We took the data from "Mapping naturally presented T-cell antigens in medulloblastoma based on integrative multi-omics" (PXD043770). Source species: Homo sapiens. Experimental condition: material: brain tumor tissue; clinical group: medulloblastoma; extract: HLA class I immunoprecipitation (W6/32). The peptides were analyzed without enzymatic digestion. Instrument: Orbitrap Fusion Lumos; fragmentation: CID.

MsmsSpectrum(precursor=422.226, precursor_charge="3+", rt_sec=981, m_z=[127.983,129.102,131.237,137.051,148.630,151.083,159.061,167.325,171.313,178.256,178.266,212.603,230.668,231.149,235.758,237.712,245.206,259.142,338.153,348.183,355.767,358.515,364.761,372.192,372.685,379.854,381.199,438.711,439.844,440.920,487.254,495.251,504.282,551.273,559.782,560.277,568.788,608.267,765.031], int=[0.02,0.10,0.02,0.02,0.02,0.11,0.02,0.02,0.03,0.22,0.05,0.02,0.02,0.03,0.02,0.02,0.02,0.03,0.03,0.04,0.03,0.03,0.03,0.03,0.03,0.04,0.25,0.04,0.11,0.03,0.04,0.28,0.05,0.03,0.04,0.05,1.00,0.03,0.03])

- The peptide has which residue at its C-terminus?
  K (lysine).

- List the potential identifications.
  KFLDQERSNK 0.99

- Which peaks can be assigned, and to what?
  348.183 y3, 438.711 y7²⁺, 495.251 y8²⁺, 568.788 y9²⁺, 504.282 b4, 381.199 b6²⁺, 559.782 b9²⁺, 129.102 y1-H2O, 560.277 y9-NH3²⁺, 259.142 b2-NH3, 487.254 b4-NH3, 372.192 b6-H2O²⁺, 372.685 b6-NH3²⁺, 551.273 b9-NH3²⁺